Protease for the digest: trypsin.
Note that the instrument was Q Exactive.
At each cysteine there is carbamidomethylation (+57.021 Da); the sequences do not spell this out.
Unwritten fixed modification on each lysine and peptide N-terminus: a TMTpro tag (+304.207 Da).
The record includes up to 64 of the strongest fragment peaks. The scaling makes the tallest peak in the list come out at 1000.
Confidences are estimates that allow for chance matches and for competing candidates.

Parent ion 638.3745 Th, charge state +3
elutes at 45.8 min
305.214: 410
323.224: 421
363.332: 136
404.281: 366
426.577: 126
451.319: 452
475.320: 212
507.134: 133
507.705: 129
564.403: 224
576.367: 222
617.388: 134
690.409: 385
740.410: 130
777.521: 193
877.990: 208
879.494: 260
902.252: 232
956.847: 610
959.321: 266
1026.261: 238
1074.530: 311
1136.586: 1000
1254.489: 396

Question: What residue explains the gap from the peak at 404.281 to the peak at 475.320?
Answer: The spacing of 71.039 matches alanine (A), whose residue mass is 71.037.

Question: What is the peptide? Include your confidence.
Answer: VATNPSFDGRLK, very strong

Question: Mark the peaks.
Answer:
451.319  y1+
564.403  y2+
777.521  y4+
404.281  b1+
475.320  b2+
576.367  b3+
690.409  b4+
1136.586  b8+
305.214  tag ion

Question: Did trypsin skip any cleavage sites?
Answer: Missed sites: 1, after R10.